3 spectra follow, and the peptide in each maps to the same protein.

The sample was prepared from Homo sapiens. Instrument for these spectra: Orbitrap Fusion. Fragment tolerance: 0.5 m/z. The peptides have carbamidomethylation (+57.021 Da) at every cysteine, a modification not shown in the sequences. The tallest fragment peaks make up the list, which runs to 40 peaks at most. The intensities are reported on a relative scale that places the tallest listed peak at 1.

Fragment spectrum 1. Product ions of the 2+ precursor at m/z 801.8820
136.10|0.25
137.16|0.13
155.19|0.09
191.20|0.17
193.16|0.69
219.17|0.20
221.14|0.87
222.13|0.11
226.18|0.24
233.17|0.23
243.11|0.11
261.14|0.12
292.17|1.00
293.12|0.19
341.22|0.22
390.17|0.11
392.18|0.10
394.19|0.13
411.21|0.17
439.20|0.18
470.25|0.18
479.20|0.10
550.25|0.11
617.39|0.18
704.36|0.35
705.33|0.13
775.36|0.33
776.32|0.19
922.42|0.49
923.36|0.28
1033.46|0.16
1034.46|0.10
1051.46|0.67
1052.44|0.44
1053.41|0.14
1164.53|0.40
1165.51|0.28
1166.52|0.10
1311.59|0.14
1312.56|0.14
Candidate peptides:
1. GYAFIEFASFEDAK[+8.0142] (prob. 0.99)
Peak labels: 136.10 [imm Y], 155.19 [y1], 193.16 [a2], 221.14 [b2], 226.18 [y2], 292.17 [b3], 341.22 [y3], 411.21 [a4], 439.20 [b4], 470.25 [y4], 617.39 [y5], 704.36 [y6], 705.33 [y6 M+1], 775.36 [y7], 776.32 [y7 M+1], 922.42 [y8], 923.36 [y8 M+1], 1033.46 [y9-H2O], 1051.46 [y9], 1052.44 [y9 M+1], 1164.53 [y10], 1165.51 [y10 M+1], 1311.59 [y11], 1312.56 [y11 M+1]

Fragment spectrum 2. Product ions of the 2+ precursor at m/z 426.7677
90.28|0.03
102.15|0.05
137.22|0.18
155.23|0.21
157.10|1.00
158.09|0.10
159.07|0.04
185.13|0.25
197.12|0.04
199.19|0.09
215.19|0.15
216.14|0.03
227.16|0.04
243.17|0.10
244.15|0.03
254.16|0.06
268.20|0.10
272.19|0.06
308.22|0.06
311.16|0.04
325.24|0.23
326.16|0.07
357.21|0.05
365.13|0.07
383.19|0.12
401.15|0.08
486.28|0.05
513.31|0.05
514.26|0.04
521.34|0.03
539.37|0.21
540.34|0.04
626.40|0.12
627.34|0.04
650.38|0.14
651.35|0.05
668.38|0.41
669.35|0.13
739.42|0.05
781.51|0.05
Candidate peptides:
1. ALELTGLK[+8.0142] (prob. 0.99)
Peak labels: 155.23 [y1], 157.10 [a2], 185.13 [b2], 268.20 [y2], 308.22 [y3-NH3], 325.24 [y3], 521.34 [y5-H2O], 539.37 [y5], 540.34 [y5 M+1], 650.38 [y6-H2O], 668.38 [y6], 669.35 [y6 M+1], 781.51 [y7]

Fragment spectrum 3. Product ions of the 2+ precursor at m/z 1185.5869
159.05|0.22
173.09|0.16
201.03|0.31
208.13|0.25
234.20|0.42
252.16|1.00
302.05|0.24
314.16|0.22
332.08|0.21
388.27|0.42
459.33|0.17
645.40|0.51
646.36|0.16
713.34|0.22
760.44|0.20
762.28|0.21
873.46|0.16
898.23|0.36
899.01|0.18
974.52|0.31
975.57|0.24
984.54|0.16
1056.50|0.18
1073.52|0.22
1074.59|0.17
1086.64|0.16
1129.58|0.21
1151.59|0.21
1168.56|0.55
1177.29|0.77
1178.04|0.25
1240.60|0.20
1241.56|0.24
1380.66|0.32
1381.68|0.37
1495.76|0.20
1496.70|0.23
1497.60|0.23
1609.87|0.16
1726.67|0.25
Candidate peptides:
1. EAMEDGEIDGNK[+8.0142]VTLDWAK[+8.0142]PK[+8.0142] (prob. 0.99)
Peak labels: 159.05 [imm W], 173.09 [a2], 201.03 [b2], 234.20 [y2-H2O], 252.16 [y2], 314.16 [b3-H2O], 332.08 [b3], 388.27 [y3], 459.33 [y4], 645.40 [y5], 646.36 [y5 M+1], 760.44 [y6], 762.28 [b7], 873.46 [y7], 898.23 [y16^2], 974.52 [y8], 975.57 [y8 M+1], 1056.50 [y9-NH3], 1073.52 [y9], 1074.59 [y9 M+1], 1380.66 [y12], 1495.76 [y13], 1496.70 [y13 M+1]

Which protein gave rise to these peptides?
Nucleolin (NCL, P19338).

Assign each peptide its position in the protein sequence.
ALELTGLK (363-370), GYAFIEFASFEDAK (524-537), EAMEDGEIDGNKVTLDWAKPK (628-648).

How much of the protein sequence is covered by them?
6% of the protein: 43 of 710 residues.